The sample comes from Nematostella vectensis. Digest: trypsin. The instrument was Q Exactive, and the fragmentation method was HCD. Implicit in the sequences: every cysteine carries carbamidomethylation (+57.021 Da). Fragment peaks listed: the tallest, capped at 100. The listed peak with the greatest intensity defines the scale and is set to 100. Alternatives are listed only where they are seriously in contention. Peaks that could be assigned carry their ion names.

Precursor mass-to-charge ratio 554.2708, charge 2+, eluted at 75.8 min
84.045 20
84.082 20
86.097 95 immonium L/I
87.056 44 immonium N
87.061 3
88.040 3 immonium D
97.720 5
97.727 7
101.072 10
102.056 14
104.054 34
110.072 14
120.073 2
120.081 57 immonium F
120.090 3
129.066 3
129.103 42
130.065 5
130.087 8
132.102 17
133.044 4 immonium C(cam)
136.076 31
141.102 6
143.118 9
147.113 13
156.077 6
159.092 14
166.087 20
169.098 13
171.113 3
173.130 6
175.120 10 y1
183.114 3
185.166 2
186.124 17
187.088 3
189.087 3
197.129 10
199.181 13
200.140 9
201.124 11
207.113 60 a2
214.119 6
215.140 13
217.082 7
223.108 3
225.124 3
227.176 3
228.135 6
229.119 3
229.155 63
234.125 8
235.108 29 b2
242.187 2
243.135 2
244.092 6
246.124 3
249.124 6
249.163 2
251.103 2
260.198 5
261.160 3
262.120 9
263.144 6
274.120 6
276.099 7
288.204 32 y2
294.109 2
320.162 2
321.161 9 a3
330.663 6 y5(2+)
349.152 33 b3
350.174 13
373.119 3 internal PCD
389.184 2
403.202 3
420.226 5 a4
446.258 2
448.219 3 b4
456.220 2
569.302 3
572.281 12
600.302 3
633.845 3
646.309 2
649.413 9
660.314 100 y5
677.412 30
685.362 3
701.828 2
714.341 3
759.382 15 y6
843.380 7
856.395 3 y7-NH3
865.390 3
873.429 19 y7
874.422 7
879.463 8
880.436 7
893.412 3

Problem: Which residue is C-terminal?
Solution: R (arginine).

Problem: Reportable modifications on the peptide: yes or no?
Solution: No, there is none to report.

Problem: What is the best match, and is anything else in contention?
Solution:
1. SFNVPCDLR (confidence 95%)